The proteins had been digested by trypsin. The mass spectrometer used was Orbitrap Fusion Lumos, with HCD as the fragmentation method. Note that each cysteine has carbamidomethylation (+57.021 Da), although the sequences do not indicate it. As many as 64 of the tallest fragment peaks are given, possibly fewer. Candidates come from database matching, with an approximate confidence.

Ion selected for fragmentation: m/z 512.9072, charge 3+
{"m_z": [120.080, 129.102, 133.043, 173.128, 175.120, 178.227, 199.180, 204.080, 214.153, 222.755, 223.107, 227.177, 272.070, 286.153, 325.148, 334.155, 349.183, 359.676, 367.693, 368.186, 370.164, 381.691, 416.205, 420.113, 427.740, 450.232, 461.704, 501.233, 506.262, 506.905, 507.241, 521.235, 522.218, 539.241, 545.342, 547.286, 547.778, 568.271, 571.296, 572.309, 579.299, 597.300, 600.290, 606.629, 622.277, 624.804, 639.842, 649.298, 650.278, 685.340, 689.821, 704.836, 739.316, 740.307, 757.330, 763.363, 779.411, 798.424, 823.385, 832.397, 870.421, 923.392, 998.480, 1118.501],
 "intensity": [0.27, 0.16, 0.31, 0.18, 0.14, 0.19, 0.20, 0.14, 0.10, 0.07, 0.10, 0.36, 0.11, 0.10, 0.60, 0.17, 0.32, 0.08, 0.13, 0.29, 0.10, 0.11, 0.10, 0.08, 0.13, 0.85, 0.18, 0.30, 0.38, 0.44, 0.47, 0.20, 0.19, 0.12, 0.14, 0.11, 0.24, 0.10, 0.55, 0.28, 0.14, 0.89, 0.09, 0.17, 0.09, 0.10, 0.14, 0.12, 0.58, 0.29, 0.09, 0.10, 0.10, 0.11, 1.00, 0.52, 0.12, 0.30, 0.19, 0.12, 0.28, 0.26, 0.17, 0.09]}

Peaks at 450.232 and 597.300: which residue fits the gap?
Here the gap is 147.068, a match for phenylalanine (F) with its residue mass of 147.068.

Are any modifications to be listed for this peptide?
Nope.

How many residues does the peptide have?
Length: 12 residues.

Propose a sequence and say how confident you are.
{"QCLHQICFTSSR": 0.99}

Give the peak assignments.
- F immonium, 120.080
- C(cam) immonium, 133.043
- y1+, 175.120
- b2-NH3+, 272.070
- b5-H2O++, 325.148
- b5++, 334.155
- y3+, 349.183
- y6-H2O++, 370.164
- b6-H2O++, 381.691
- y4+, 450.232
- b7-H2O++, 461.704
- precursor-H2O+++, 506.905
- precursor-NH3+++, 507.241
- b4-H2O+, 521.235
- b4-NH3+, 522.218
- b4+, 539.241
- y9++, 568.271
- y5-H2O+, 579.299
- y5+, 597.300
- y10++, 624.804
- b5-H2O+, 649.298
- b5-NH3+, 650.278
- y11++, 704.836
- y6-H2O+, 739.316
- y6-NH3+, 740.307
- y6+, 757.330
- b6-NH3+, 763.363
- y7+, 870.421
- b7-NH3+, 923.392
- y8+, 998.480
- y9-NH3+, 1118.501

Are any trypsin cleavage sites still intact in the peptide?
No, none.

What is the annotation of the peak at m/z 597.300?
m/z 597.300 = y5+; the last 5 residues (FTSSR), charge 1+.

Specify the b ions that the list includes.
b4 and b5.